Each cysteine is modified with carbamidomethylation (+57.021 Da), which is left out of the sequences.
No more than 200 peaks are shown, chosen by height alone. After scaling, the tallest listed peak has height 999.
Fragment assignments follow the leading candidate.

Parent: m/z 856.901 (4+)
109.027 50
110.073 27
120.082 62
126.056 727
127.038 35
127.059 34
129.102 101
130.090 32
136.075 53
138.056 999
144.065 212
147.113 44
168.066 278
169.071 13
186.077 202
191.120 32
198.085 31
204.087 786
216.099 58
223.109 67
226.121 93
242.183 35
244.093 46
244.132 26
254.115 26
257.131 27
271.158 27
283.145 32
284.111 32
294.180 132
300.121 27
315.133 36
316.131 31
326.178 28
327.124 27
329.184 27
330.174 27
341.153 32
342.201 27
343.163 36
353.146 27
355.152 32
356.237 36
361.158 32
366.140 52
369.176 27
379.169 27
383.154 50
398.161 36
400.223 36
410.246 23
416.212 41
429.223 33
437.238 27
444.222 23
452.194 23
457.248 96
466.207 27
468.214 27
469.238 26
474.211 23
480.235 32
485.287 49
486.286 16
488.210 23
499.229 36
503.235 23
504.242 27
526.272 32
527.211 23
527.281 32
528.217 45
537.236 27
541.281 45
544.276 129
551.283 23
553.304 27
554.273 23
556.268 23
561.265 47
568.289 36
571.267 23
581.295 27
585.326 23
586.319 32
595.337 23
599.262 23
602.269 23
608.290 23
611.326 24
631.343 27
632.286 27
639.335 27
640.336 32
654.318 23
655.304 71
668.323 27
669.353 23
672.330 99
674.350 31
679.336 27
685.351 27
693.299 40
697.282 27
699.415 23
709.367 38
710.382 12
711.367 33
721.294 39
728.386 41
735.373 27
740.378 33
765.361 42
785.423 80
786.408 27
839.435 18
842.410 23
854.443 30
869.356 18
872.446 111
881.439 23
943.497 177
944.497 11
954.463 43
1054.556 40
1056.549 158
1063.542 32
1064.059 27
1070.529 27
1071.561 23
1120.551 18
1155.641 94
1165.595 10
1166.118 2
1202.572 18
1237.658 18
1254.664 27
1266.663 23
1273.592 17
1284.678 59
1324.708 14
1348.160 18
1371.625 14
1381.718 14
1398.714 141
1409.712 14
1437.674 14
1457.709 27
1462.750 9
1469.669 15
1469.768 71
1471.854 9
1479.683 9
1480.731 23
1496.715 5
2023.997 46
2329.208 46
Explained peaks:
- 147.11: y1+
- 294.18: y2+
- 457.25: y3+
- 544.28: y4+
- 672.33: y5+
- 785.42: y6+
- 872.45: y7+
- 943.50: y8+
- 1155.64: y10+
- 1284.68: y11+
- 1398.71: y12+
- 1469.77: y13+
- 242.18: b2+
- 586.32: b5+
- 329.18: b6++
- 728.39: b7+
- 1070.53: b10+
- 129.10: y1-H2O+
- 526.27: y4-H2O+
- 655.30: y5-NH3+
- 854.44: y7-H2O+
- 639.34: b6-H2O+
- 640.34: b6-NH3+
- 711.37: b7-NH3+
- 954.46: b9-NH3+
- 138.06: HexNAc fragment
- 144.07: HexNAc fragment
- 168.07: HexNAc-2H2O
- 186.08: HexNAc-H2O
- 204.09: HexNAc
- 366.14: HexHexNAc
- 674.35: Y3++++
- 709.37: Y0+++
- 1063.54: Y0++
- 2329.21: Y1+
- 198.09: internal QS-H2O
- 216.10: internal QS
- 244.09: internal NE
- 342.20: internal EVL
- 343.16: internal NEV
- 416.21: internal SIQS
- 120.08: immonium F
- 136.08: immonium Y
- 169.07: HexNAc-2H2O isotope
- 944.50: y8+ isotope
Best hit: LKN(+1298.48)ETAANEVLASIQSYFK
Match probability: 0.90
Calculated mass: 3423.5815 Da | Intensity explained: 55% | Backbone bonds with an ion: 15 of 18 | From protein: Ectonucleoside triphosphate diphosphohydrolase 3 (ENTPD3, G1SZ11) | Location: 147-165 | Protein's organism: Oryctolagus cuniculus | Neutral mass: 3423.575 Da | Order not shown by the fragments: L1-K2, N3-T5

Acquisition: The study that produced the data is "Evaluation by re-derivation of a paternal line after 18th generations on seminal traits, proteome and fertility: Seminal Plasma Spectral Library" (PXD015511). This sample is of Oryctolagus cuniculus origin. Sample conditions: strain: paternal line R; material: seminal plasma; extract: 1D SDS-PAGE gel slices, in-gel trypsin digest. Cleavage enzyme: trypsin. The mass spectrometer used for acquisition was TripleTOF 5600.